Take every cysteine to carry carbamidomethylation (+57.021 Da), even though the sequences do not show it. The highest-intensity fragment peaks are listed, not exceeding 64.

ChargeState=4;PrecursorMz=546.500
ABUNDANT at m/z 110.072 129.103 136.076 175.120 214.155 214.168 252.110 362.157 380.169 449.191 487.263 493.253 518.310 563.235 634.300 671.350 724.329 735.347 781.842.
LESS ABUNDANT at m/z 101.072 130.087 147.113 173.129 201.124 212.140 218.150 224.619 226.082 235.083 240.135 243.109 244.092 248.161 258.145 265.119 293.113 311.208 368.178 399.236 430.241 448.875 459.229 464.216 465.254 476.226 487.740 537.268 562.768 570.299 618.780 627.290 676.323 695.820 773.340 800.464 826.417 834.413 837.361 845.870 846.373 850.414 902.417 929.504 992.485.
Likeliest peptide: HNQLQDGHEREYINCNR
Estimated confidence: 0.99
Mods: only the fixed ones | Monoisotopic mass: 2181.9722 Da | Matched intensity: 49% | Backbone bonds with an ion: 13 of 16 | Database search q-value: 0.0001 | Organism: Homo sapiens | Order taken from the database: H1-N2, R10-E11, C15-N16
Peak annotations:
  110.07 Imm-H
  380.17 b3
  724.33 y11^2
  781.84 y12^2
  136.08 Imm-Y
  563.24 y4
  252.11 b2
  362.16 b3-H2O
  175.12 y1
  493.25 b4
  449.19 y3
  476.23 b4-NH3
  627.29 y9^2
  902.42 y14^2
  837.36 y13-NH3^2
  265.12 int EY-CO
  101.07 Imm-Q
  676.32 y5
  845.87 y13^2
  618.78 y9-NH3^2
  562.77 y8^2
  448.88 b11^3
  464.22 y10^3
  243.11 int NQ
  695.82 y10^2
  293.11 int EY
  235.08 b2-NH3
  244.09 int QD

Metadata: Conditions of this sample: material: SDS-PAGE gel band of immunoprecipitate; treatment: immunoprecipitation with monoclonal antibody; extract: antibody pull-down, in-gel digest. Proteolytic enzyme: trypsin. Dissociation method: HCD.